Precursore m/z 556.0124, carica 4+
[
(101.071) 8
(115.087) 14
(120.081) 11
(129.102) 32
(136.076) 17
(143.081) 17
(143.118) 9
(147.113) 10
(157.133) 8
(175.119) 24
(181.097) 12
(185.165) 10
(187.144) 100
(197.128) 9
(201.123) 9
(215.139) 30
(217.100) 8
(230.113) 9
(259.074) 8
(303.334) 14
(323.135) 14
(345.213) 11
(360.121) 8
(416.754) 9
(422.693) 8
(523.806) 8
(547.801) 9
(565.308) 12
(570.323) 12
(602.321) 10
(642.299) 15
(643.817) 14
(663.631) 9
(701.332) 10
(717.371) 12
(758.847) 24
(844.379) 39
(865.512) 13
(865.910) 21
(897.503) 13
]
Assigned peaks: 101.071 = immonium Q, 175.119 = y1, 187.144 = a2, 197.128 = b2-H2O, 215.139 = b2, 422.693 = y7^2, 643.817 = y11^2, 701.332 = y12^2, 758.847 = y13^2, 844.379 = y7, 865.910 = y15^2
Likeliest peptide: TLEM[Oxidation]TLDDGEKKPEDEAQR [90%]
Mods: oxidation on M4 | Formula: C90H149N25O38S | Error: -0.5 ppm | Source protein: Vitellogenin (AWC38_SpisGene2954, A0A2B4SSW5) | Species: Stylophora pistillata | Residues the ladder does not order: T1-L2, E3-M4, T5-L6, G9-K12, P13-Q18

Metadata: The proteins were cleaved with trypsin. Instrument | Q Exactive HF.